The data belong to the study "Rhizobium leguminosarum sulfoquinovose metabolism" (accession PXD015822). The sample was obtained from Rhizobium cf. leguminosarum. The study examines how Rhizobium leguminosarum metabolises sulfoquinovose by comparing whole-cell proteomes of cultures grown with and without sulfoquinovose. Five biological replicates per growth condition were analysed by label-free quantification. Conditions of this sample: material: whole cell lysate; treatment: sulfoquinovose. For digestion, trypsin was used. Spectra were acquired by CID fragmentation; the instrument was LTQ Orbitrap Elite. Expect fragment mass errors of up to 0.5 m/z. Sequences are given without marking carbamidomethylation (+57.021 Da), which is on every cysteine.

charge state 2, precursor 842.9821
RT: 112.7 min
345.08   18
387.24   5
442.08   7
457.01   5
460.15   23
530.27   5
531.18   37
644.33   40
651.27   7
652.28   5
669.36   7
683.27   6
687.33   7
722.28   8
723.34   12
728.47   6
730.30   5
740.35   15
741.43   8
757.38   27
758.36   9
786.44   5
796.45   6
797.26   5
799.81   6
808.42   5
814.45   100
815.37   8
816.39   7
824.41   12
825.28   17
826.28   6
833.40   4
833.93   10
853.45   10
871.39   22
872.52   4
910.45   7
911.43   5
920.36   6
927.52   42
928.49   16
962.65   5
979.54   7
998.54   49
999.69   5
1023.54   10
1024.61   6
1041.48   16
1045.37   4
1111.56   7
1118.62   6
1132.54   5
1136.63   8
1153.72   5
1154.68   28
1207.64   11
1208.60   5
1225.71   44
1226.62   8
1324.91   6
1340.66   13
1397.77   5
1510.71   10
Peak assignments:
y3+ +GLR	345.08
y5+ +AN[Deamidated]	531.18
y6+ +L	644.33
y7+ +L	757.38
y8+ +G	814.45
y9+ +L	927.52
y10+ +A	998.54
y11+ +L	1111.56
y12+ +N	1225.71
b7+	687.33
b8+ +A	758.36
b9+ +L	871.39
b10+ +G	928.49
b11+ +L	1041.48
b12+ +L	1154.68
b14+ +AN[Deamidated]	1340.66
b15+ +G	1397.77
b16+ +L	1510.71
y8-H2O+	796.45
b7-H2O+	669.36
b9-H2O+	853.45
b11-H2O+	1023.54
b12-H2O+	1136.63
b13-H2O+	1207.64
a8+	730.30
y4+ or b5+	460.15
b8-H2O+ or y7-NH3+	740.35
precursor-H2O++	833.93
y8+ isotope	815.37
b9+ isotope	872.52
y10+ isotope	999.69
y12+ isotope	1226.62
Hits:
  STTAVNLALGLLAN[Deamidated]GLR (0.90)
Formula: C73H129N21O24
Theoretical neutral mass: 1683.9519 Da
Mass error: -1.4 ppm
Share of listed intensity explained: 75%
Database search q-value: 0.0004